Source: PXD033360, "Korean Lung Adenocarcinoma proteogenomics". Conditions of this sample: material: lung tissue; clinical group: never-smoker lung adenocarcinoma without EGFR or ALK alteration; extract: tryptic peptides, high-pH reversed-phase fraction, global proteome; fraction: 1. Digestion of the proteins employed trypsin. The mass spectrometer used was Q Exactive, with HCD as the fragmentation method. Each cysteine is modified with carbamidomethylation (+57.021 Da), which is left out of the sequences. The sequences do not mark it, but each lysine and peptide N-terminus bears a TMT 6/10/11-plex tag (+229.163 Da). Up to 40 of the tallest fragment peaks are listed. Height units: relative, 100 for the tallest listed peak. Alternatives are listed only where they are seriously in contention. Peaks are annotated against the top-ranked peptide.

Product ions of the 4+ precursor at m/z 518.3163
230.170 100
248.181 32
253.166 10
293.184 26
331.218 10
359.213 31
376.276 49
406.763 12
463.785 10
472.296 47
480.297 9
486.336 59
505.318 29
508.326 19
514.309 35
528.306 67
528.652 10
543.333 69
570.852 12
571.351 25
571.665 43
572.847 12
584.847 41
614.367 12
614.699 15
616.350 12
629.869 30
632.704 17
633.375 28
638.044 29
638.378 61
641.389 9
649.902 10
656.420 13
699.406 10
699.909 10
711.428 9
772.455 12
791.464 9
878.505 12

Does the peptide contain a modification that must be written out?
No modification to report.

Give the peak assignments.
376.276 is y1, 505.318 is y2, 253.166 is y2(2+), 633.375 is y3, 508.326 is y6(2+), 572.847 is y7(2+), 629.869 is y8(2+), 571.351 is y12(3+), 359.213 is b1, 472.296 is b2, 543.333 is b3, 656.420 is b4, 406.763 is b5(2+), 463.785 is b6(2+), 528.306 is b7(2+), 584.847 is b8(2+), 641.389 is b9(2+), 616.350 is y3-17, 772.455 is y4-17, 699.406 is y9-17(2+), 791.464 is y11-17(2+), 331.218 is a1, 230.170 is tag ion, 699.909 is y9-17(2+) iso1

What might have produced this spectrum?
ELALRNELIRQEK
Confidence: almost certain

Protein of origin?
Spectrin beta chain, erythrocytic (SPTB, P11277), residues 407 to 419 (other genes whose proteins hold it: 1).

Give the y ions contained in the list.
y1, y2, y3, y6, y7, y8 and y12.